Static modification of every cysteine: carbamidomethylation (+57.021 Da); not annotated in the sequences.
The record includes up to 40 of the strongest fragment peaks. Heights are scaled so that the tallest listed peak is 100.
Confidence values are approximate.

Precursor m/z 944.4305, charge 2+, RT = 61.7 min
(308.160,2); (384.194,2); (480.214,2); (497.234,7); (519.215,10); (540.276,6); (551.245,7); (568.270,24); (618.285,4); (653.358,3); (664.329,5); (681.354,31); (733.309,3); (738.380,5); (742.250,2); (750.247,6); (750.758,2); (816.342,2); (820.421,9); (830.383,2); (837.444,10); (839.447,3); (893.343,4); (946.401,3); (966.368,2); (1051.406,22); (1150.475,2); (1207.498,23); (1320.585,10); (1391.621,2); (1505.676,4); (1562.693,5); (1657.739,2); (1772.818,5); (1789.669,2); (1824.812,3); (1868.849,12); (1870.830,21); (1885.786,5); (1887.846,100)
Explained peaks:
519.22  y5
618.29  y6
733.31  y7
893.34  y8
1051.41  y10
1150.48  y11
1207.50  y12
1320.59  y13
1391.62  y14
1505.68  y15
1562.69  y16
1772.82  y18
497.23  b5
568.27  b6
681.35  b7
738.38  b8
837.44  b9
1657.74  y17-H2O
308.16  b3-H2O
480.21  b5-NH3
551.25  b6-NH3
664.33  b7-NH3
820.42  b9-NH3
540.28  a6
653.36  a7
1887.85  p
Match: DPLGNAIGVSACDVDGDGR
Estimated confidence: 0.99
Modifications: only the fixed ones | Formula: C75H122N24O31S | Monoisotopic mass: 1886.8429 Da | Mass error: +1.9 ppm | Intensity explained: 82% | Backbone bonds with an ion: 12 of 18 | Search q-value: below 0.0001 | Precursor neutral mass: 1886.846 Da | Order not fixed by the main ion series: P2-L3, S10-A11, D15-R19

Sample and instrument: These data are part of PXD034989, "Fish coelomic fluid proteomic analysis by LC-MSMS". Digestion of the proteins employed trypsin. Acquisition instrument: timsTOF Pro.